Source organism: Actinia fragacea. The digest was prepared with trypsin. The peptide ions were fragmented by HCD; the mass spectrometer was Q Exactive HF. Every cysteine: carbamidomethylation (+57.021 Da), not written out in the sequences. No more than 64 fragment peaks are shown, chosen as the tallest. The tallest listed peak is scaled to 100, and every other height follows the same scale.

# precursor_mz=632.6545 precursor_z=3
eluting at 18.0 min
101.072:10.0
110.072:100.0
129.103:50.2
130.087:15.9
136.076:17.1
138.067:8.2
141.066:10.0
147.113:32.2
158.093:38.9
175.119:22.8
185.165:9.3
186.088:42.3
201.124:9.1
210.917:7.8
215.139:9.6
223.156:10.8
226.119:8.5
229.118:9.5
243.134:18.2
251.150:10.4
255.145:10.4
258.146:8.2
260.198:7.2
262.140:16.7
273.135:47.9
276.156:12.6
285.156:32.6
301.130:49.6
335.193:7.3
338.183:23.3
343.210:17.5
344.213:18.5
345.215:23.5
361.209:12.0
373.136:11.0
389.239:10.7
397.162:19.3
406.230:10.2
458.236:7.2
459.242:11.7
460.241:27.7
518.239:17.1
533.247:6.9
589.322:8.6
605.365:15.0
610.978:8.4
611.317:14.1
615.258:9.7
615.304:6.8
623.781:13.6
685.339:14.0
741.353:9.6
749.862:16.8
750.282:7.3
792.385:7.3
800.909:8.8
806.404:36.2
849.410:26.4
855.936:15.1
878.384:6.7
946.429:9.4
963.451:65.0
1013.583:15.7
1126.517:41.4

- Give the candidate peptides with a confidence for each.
  NAVLEEDAKNHQSVVDK
Match probability: 0.99

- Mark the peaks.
  y1 147.113, y2 262.140, y3 361.209, y12++ 685.339, y13++ 749.862, y14++ 806.404, y15++ 855.936, b2 186.088, b3 285.156, y1-H2O 129.103, y1-NH3 130.087, y13-NH3++ 741.353, a2 158.093, imm. Q 101.072, imm. H 110.072
Likely interfering peptide: HYNGPEVEYR [z=2] - y1 175.119, b2 301.130, y2 338.183, y6 792.385, y7 849.410, y8 963.451, y9 1126.517